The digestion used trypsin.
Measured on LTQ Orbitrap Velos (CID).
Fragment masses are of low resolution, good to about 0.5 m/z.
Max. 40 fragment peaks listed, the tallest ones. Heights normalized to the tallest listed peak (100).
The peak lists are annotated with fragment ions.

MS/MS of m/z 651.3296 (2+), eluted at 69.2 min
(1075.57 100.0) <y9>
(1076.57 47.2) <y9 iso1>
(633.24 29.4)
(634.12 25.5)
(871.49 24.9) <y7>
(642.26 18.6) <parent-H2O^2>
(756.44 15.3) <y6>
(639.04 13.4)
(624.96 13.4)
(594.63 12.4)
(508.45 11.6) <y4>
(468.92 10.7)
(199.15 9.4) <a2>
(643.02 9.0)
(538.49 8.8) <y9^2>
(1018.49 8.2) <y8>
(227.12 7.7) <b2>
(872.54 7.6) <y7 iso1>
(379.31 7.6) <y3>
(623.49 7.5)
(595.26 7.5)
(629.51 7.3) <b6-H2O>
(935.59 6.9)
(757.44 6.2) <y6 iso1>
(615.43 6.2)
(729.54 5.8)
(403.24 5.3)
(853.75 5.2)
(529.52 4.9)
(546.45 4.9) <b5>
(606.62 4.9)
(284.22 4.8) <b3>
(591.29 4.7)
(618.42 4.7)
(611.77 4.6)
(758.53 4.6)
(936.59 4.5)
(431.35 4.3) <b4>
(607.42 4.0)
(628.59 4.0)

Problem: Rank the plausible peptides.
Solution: IIGFDTFEGFR
Confidence: 99%
Lower-ranked matches: nothing close

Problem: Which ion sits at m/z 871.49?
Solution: Ion: y7. m/z: 871.49. Corresponds to the last 7 residues (DTFEGFR), charge 1+.

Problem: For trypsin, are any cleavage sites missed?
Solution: Zero.

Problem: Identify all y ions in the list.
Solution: y3, y4, y6, y7, y8 and y9.

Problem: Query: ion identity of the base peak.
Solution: The m/z 1075.57 peak is y9, meaning the last 9 residues (GFDTFEGFR), charge 1+.